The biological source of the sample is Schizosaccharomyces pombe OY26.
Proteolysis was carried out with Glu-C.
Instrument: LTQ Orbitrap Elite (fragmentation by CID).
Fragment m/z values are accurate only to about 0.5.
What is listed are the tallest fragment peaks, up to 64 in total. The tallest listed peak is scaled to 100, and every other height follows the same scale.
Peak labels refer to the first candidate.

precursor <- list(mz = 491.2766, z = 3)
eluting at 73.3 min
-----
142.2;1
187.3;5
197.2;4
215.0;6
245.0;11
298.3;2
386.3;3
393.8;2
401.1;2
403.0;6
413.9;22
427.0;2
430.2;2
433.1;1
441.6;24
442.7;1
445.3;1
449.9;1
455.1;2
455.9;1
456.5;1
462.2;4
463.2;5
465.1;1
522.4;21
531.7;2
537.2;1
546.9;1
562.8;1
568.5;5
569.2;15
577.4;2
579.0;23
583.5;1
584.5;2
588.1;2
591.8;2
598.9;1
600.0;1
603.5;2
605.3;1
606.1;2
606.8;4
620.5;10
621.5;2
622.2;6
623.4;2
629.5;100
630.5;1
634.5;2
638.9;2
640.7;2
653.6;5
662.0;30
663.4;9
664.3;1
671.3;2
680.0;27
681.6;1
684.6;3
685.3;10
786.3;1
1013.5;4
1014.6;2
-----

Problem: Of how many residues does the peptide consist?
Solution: The peptide has 13 residues.

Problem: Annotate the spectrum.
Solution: 245.0 y2 +PE, 522.4 y9++, 579.0 y10++ +L, 386.3 y10+++, 629.5 y11++ +T, 680.0 y12++ +T, 215.0 b2 +IT, 663.4 b12++, 620.5 y11-H2O++, 413.9 y11-H2O+++, 197.2 b2-H2O, 187.3 a2

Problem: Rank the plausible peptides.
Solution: ITTLASVYHKLPE
How sure: 99%